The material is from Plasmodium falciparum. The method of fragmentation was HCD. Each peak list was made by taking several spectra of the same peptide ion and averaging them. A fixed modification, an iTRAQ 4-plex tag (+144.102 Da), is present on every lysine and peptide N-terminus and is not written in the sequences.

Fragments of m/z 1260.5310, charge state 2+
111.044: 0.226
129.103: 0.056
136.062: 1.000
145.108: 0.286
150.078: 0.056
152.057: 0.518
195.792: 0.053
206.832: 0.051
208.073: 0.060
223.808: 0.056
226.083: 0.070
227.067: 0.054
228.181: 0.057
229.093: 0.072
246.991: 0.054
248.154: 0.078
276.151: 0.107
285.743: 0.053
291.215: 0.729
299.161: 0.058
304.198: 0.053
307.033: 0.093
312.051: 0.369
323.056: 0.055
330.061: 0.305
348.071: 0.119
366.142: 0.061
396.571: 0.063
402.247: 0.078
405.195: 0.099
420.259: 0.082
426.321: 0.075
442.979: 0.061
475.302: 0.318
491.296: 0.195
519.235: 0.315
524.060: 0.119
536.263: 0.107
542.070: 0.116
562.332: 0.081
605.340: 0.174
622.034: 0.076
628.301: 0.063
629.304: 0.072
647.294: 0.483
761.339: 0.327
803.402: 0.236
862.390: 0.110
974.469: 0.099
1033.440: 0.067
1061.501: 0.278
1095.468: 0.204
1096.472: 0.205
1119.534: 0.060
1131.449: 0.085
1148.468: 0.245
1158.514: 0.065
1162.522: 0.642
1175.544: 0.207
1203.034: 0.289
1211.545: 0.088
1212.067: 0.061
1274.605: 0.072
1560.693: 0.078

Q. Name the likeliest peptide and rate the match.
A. MENQNTGNDVNSGNS(+79.97)ENAEK - near certain, 98%

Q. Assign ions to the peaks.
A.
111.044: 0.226 ?
129.103: 0.056 ?
136.062: 1.000 ?
145.108: 0.286 cleaved tag
150.078: 0.056 ?
152.057: 0.518 ?
195.792: 0.053 ?
206.832: 0.051 ?
208.073: 0.060 ?
223.808: 0.056 ?
226.083: 0.070 ?
227.067: 0.054 ?
228.181: 0.057 ?
229.093: 0.072 ?
246.991: 0.054 ?
248.154: 0.078 a_1
276.151: 0.107 b_1
285.743: 0.053 ?
291.215: 0.729 y_1
299.161: 0.058 ?
304.198: 0.053 ?
307.033: 0.093 ?
312.051: 0.369 ?
323.056: 0.055 ?
330.061: 0.305 ?
348.071: 0.119 ?
366.142: 0.061 ?
396.571: 0.063 ?
402.247: 0.078 y_2-H2O
405.195: 0.099 b_2
420.259: 0.082 y_2
426.321: 0.075 ?
442.979: 0.061 ?
475.302: 0.318 ?
491.296: 0.195 y_3
519.235: 0.315 b_3
524.060: 0.119 ?
536.263: 0.107 ?
542.070: 0.116 ?
562.332: 0.081 ?
605.340: 0.174 y_4
622.034: 0.076 ?
628.301: 0.063 ?
629.304: 0.072 ?
647.294: 0.483 b_4
761.339: 0.327 b_5
803.402: 0.236 y_6-H3PO4
862.390: 0.110 b_6
974.469: 0.099 y_8-H3PO4
1033.440: 0.067 b_8
1061.501: 0.278 y_9-H3PO4
1095.468: 0.204 ?
1096.472: 0.205 ?
1119.534: 0.060 ?
1131.449: 0.085 b_9-NH3
1148.468: 0.245 b_9
1158.514: 0.065 ?
1162.522: 0.642 ?
1175.544: 0.207 y_10-H3PO4
1203.034: 0.289 ?
1211.545: 0.088 p-H3PO4++
1212.067: 0.061 ?
1274.605: 0.072 y_11-H3PO4
1560.693: 0.078 y_14-H3PO4

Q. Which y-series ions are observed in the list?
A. y1, y2, y3 and y4.